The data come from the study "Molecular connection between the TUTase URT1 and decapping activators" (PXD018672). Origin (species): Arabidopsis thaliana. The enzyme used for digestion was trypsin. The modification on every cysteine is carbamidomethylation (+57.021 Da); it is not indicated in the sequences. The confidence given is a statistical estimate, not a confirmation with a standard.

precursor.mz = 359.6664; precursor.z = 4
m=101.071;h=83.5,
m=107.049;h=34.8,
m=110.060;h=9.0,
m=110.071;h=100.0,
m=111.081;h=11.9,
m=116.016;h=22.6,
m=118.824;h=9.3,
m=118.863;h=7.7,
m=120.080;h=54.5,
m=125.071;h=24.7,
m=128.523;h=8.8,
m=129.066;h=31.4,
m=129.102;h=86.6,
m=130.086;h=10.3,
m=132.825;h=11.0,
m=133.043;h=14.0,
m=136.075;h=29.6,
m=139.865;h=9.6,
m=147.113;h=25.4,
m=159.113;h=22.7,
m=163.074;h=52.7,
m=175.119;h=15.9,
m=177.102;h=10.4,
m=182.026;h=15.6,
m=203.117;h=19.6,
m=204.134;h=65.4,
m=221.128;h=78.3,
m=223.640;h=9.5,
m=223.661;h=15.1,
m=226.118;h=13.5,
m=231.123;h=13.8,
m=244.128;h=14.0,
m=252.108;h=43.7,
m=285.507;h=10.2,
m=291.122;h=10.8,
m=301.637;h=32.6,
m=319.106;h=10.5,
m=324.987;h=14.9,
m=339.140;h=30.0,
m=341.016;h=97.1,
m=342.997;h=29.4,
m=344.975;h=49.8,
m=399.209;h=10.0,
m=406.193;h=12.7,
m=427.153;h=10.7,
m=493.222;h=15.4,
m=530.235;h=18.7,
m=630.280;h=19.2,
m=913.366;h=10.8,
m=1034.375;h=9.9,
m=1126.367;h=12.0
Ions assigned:
mz,ion
147.113,y1
204.134,y2
406.193,y4
493.222,y5
630.280,y6
530.235,y10(2+)
129.066,b2
129.102,y1-H2O
130.086,y1-NH3
101.071,a2
110.071,H immonium
120.080,F immonium
Proposed peptide: GATFGEDKHSSDGK
Match probability: 99%
PTMs: none | Chemical formula: C59H90N18O24 | Bonds covered: 7 of 13